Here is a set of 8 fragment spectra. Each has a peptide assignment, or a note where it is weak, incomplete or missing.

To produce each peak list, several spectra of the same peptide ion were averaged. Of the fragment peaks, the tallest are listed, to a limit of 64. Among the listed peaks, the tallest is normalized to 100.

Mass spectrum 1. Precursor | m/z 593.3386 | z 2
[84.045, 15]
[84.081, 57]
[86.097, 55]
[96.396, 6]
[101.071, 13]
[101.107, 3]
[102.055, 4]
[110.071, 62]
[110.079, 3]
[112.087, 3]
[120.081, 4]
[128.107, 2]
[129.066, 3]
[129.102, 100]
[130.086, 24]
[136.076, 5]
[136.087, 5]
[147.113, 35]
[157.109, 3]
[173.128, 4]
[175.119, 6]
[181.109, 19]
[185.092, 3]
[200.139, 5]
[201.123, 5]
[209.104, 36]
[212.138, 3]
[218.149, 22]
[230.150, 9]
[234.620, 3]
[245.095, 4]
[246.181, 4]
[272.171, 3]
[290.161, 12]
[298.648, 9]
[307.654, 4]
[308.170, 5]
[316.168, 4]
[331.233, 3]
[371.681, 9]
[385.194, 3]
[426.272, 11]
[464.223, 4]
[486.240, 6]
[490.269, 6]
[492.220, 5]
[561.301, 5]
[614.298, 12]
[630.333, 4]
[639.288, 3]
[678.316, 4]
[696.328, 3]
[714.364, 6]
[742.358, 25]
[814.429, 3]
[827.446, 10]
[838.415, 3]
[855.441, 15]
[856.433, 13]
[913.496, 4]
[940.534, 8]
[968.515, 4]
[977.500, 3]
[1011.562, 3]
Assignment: RNNTQQLIAK - 99%
Modifications: none
Theoretical neutral mass: 1184.6626 Da
Protein's organism: Escherichia coli
Marked peaks: immonium Q-NH3 (84.045) | immonium K-NH3 (84.081) | immonium L/I (86.097) | immonium Q (101.071) | immonium K (101.107) | immonium R-NH3 (112.087) | y1-H2O (129.102) | y1-NH3 (130.086) | y1 (147.113) | y2-H2O (200.139) | y2-NH3 (201.123) | y2 (218.149) | b5-H2O 2+ (298.648) | b5 2+ (307.654) | y3 (331.233) | b6 2+ (371.681) | b3 (385.194) | internal QLIA (426.272) | b4 (486.240) | b5 (614.298) | a6 (714.364) | b6 (742.358) | a7 (827.446) | b7-NH3 (838.415) | b7 (855.441) | b7 13C (856.433) | a8 (940.534) | b8 (968.515) | y9-H2O (1011.562)

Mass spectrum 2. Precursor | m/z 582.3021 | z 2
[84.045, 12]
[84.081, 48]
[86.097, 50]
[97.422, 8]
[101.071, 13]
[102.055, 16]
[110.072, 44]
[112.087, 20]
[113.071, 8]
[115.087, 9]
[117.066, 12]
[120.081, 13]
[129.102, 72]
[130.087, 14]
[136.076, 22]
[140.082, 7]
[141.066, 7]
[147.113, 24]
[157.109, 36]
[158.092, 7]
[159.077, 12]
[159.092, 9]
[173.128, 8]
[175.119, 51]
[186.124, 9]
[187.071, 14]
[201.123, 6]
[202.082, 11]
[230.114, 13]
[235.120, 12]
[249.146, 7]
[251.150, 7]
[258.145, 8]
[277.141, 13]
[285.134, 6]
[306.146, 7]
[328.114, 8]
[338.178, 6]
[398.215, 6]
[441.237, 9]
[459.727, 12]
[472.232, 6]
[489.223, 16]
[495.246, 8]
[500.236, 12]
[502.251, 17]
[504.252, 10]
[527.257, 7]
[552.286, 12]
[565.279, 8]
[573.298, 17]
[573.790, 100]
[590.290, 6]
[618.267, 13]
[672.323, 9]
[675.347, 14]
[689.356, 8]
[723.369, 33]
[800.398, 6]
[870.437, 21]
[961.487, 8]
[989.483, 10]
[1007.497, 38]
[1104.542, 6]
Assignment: RHFPHWGAR - 99%
Modifications: none
Theoretical neutral mass: 1162.5897 Da
Protein's organism: Escherichia coli
Marked peaks: immonium H (110.072) | immonium R-NH3 (112.087) | immonium F (120.081) | y1-H2O (157.109) | y1-NH3 (158.092) | immonium W (159.092) | y1 (175.119) | b2-NH3 (277.141) | b5 2+ (338.178) | b3 (441.237) | b7 2+ (459.727) | y4-NH3 (472.232) | b8 2+ (495.246) | y8 2+ (504.252) | precursor-H2O 2+ (573.298) | precursor-NH3 2+ (573.790) | b5 (675.347) | y6 (723.369) | y7 (870.437) | a8 (961.487) | b8 (989.483) | y8 (1007.497)

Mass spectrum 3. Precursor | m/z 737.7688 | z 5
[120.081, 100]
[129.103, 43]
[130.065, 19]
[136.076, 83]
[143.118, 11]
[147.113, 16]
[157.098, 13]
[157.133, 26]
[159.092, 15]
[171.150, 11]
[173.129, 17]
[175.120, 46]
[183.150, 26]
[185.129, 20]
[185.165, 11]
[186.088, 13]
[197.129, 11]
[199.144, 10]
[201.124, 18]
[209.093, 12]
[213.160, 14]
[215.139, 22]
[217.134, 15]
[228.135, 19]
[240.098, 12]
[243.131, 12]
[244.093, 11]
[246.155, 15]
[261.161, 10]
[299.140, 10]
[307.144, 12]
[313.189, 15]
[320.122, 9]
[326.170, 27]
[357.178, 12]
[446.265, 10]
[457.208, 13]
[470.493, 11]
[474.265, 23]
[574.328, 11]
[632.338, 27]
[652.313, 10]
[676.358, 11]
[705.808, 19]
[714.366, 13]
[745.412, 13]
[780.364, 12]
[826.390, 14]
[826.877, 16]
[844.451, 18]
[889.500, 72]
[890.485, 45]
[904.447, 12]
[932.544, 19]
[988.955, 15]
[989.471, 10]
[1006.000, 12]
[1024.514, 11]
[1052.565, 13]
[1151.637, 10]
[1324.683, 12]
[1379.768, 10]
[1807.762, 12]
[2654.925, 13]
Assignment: RGQDDAIMEEHQIQPIDMVVVN[Deamidated]LYPFAQTVAR - 90%
Modifications: deamidation on N22
Theoretical neutral mass: 3683.8076 Da
Protein's organism: Escherichia coli
Marked peaks: immonium F (120.081) | immonium Y (136.076) | internal AI-CO (157.133) | internal VV-CO (171.150) | internal TV-CO (173.129) | y1 (175.120) | internal AI (185.129) | internal GQ (186.088) | internal VV (199.144) | internal TV (201.124) | internal QD (244.093) | y2 (246.155) | internal PID (326.170) | y4 (446.265) | b4 (457.208) | y5 (574.328) | y11-NH3 2+ (632.338) | b12 2+ (705.808) | b14 2+ (826.390) | y8 (889.500) | y23 3+ (890.485) | b17 2+ (988.955) | b17 2+ 13C (989.471) | y9 (1052.565) | y12 (1379.768)

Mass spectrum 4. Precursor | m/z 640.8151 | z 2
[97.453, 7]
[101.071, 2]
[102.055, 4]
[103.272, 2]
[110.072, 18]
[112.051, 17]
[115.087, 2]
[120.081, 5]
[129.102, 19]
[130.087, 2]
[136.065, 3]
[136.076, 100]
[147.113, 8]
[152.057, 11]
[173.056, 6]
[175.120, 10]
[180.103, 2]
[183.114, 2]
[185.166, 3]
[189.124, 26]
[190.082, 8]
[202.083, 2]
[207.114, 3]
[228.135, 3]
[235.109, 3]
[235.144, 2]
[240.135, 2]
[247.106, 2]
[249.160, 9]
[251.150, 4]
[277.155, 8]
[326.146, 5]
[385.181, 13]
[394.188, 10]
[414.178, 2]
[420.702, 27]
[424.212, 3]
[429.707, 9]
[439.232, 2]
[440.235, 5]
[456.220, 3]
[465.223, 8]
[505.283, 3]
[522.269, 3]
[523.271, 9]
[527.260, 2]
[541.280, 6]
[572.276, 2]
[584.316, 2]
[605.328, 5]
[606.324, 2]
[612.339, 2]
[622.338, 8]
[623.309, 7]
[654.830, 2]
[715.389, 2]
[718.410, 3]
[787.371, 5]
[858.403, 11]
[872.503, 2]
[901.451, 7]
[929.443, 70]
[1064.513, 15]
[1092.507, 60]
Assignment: RTDAQNTAAYIG - 90%
Modifications: none
Theoretical neutral mass: 1279.6157 Da
Protein's organism: Escherichia coli
Marked peaks: immonium Q (101.071) | immonium Y (136.076) | y2 (189.124) | internal AY-CO (207.114) | internal AY (235.109) | internal YI-CO (249.160) | internal YI (277.155) | b7-H2O 2+ (385.181) | b7 2+ (394.188) | b8-H2O 2+ (420.702) | b8 2+ (429.707) | b9-H2O 2+ (456.220) | b9 2+ (465.223) | b5 (572.276) | b7 (787.371) | b8 (858.403) | a9 (901.451) | b9 (929.443) | a10 (1064.513) | b10 (1092.507)

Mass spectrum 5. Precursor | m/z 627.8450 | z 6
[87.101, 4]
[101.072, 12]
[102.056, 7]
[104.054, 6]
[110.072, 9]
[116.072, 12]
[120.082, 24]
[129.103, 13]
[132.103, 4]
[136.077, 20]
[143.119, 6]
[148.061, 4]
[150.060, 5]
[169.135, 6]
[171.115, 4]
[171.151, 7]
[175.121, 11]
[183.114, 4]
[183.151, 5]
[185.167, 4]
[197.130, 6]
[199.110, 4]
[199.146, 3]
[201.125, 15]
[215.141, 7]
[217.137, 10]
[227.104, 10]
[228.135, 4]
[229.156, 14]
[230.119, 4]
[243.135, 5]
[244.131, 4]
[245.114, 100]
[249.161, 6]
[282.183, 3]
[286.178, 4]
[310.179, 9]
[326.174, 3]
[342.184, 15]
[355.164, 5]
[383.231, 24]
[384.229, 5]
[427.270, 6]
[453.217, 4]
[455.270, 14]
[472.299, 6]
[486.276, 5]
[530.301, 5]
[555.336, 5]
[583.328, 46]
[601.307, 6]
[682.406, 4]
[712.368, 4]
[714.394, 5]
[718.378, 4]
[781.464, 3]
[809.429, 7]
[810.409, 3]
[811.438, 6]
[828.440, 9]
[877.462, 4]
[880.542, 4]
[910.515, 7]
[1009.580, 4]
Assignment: RGTGQTLYILDEPTTGLHFADIQQLLDVLHKLR - 60%
Marked peaks: immonium Q (101.072) | immonium E (102.056) | immonium H (110.072) | immonium F (120.082) | immonium Y (136.077) | y1 (175.121) | b6 (601.307) | b7 (714.394) | b8 (877.462) | y7 (880.542)

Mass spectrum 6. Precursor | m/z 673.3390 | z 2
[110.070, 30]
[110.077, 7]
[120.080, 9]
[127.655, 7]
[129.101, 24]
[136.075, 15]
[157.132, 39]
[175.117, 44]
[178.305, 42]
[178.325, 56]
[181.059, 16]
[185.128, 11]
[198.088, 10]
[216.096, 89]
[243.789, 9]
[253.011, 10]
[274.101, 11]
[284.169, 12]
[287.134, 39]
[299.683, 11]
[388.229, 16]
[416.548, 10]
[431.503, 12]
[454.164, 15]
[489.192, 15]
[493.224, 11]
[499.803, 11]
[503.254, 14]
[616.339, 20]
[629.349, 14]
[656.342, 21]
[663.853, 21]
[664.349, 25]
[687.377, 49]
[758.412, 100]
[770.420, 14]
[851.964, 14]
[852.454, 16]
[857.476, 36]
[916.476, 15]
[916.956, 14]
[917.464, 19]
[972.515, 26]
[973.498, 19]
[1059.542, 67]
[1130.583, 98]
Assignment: SQASDVAALDNVR - 99%
Modifications: none
Theoretical neutral mass: 1344.6634 Da
Protein's organism: Escherichia coli
Marked peaks: internal AL-CO (157.132) | y1 (175.117) | internal AL (185.128) | b2-H2O (198.088) | b2 (216.096) | internal ASD (274.101) | b3 (287.134) | y3 (388.229) | b5 (489.192) | y4 (503.254) | y5 (616.339) | y6 (687.377) | y7 (758.412) | y8 (857.476) | y9 (972.515) | y10 (1059.542) | y11 (1130.583)

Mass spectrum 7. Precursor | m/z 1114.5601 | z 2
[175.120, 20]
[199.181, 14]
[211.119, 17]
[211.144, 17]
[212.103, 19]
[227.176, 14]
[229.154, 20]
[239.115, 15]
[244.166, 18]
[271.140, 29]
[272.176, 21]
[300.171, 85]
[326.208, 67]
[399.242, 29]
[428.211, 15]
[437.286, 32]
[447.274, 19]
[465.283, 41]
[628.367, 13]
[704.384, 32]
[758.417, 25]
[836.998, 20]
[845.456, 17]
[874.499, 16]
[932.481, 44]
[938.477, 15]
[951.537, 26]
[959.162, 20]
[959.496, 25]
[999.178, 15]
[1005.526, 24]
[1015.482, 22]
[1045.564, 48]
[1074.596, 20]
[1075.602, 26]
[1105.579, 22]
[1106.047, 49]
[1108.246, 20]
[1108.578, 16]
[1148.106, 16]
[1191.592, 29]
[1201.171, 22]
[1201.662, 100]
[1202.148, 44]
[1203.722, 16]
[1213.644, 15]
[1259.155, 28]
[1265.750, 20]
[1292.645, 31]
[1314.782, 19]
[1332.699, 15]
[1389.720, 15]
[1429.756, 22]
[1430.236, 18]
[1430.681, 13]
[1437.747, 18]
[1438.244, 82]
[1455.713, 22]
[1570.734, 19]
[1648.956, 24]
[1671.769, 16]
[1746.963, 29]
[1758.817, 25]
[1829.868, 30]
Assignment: RLAQTNSEDVFSLAMTAFAR - 60%
Marked peaks: y1 (175.120) | b9 (1015.482) | precursor-H2O 2+ (1105.579) | precursor-NH3 2+ (1106.047) | y11 (1213.644)

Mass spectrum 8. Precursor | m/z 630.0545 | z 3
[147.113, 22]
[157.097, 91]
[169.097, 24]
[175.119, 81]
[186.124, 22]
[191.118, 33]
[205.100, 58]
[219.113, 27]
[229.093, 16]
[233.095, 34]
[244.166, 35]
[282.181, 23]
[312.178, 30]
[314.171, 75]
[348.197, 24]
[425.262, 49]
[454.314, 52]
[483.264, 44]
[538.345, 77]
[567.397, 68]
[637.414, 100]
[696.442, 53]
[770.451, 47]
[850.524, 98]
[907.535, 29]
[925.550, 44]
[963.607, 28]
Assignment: RIALLEQTLNVVLLHR - 99%
Modifications: none
Theoretical neutral mass: 1887.1418 Da
Protein's organism: Escherichia coli
Marked peaks: y1 (175.119) | y2 (312.178) | y3 (425.262) | b4 (454.314) | y4 (538.345) | b5 (567.397) | y5 (637.414) | b6 (696.442) | y7 (850.524) | b8-H2O (907.535) | b8 (925.550) | y8 (963.607)

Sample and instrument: Sample source (organism): Escherichia coli. Fragmentation type: HCD.